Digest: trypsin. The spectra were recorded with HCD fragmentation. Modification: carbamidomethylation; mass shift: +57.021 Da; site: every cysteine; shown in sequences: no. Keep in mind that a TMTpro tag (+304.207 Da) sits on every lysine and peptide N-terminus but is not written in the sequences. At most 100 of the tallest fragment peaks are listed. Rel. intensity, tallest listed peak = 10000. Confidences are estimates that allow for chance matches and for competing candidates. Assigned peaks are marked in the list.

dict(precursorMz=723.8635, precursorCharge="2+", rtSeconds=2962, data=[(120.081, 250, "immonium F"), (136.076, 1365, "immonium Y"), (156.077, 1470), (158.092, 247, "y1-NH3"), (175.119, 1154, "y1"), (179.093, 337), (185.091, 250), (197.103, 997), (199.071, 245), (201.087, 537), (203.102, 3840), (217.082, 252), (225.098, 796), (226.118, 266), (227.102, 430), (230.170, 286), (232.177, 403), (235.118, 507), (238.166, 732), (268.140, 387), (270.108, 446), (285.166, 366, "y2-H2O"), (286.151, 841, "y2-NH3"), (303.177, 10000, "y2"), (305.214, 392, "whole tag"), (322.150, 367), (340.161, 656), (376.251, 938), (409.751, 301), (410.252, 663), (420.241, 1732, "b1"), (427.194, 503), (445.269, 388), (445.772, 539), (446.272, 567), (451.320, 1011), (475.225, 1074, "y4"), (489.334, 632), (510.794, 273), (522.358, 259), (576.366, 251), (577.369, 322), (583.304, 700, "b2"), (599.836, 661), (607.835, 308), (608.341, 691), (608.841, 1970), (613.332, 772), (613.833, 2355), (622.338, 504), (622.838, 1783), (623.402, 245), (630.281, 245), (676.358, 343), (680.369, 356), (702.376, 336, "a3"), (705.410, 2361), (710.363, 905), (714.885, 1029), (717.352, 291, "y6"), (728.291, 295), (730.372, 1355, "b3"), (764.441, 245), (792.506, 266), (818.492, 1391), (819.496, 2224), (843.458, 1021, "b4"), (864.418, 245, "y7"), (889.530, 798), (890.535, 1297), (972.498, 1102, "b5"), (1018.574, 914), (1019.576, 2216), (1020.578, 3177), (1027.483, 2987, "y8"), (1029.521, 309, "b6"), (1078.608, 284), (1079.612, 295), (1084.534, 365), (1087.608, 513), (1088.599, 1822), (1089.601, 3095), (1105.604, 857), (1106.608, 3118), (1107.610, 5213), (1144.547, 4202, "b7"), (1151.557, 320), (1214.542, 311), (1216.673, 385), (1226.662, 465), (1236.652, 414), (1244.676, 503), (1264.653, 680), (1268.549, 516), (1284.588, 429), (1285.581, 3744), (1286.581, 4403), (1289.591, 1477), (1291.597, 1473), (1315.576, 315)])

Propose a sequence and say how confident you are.
DYFLEGDQR
Conf.: 99%